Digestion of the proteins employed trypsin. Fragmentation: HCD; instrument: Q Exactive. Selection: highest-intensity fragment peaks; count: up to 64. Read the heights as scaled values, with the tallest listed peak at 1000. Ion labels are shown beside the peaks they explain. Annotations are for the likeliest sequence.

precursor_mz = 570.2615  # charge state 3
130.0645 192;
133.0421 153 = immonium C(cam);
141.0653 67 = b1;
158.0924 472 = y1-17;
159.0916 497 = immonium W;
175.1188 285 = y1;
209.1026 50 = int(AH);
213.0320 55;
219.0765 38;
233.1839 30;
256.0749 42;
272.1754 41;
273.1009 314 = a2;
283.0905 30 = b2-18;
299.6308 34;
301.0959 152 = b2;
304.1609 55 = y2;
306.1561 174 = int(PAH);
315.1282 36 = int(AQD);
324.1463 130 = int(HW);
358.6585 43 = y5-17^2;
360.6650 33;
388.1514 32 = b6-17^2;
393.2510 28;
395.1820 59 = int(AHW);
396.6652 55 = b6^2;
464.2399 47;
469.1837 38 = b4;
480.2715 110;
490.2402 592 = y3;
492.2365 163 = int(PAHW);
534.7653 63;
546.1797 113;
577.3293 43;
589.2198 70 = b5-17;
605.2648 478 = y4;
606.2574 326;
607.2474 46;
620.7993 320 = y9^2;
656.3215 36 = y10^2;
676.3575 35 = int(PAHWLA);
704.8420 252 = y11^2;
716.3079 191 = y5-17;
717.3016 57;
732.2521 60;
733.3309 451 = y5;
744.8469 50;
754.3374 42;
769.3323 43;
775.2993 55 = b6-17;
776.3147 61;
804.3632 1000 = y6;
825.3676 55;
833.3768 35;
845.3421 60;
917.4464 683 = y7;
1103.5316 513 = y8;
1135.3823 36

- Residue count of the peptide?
  It has 13 residues.

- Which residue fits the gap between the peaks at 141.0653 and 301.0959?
  Difference 160.0306, in line with cysteine (C) with carbamidomethylation (residue mass 160.0306).

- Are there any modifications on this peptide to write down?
  Yes, record an acetaldehyde adduct on the N-terminus and carbamidomethylation on C2.

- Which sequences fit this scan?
  (+26.02)-NC(+57.02)PAHWLAQDWER (0.85) / anything else (0.15)

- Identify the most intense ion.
  m/z 804.3632, ion y6, the last 6 residues (AQDWER), charge 1+.

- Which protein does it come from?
  ADAMTS-like protein 2 (Adamtsl2, Q7TSK7), residues 799 to 811.

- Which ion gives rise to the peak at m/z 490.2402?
  Ion: y3. m/z: 490.2402. Corresponds to the last 3 residues (WER), charge 1+.

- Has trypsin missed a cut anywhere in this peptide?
  None present.